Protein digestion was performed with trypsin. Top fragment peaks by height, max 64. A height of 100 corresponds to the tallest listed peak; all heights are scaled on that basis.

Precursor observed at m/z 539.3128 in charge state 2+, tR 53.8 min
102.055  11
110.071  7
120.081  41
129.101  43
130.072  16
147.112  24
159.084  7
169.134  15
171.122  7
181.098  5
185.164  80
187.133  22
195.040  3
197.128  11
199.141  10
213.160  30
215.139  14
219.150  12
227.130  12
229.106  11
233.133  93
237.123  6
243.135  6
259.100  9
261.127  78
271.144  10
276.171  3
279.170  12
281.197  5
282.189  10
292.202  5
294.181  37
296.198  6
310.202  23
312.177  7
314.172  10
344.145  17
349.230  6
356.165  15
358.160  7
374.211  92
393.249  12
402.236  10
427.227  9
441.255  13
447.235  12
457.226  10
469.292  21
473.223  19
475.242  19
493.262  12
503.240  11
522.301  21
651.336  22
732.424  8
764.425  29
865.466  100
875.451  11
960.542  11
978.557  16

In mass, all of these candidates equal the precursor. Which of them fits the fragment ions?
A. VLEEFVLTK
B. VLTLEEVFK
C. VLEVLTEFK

Candidate B, VLTLEEVFK.

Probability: 0.99
Fragment assignments: 102.055 (Imm-E), 120.081 (Imm-F), 129.101 (y1-H2O), 147.112 (y1), 185.164 (a2), 213.160 (b2), 276.171 (y2-H2O), 294.181 (y2), 296.198 (b3-H2O), 358.160 (EEV internal), 393.249 (y3), 473.223 (TLEE internal), 522.301 (y4), 651.336 (y5), 764.425 (y6), 865.466 (y7), 960.542 (y8-H2O), 978.557 (y8)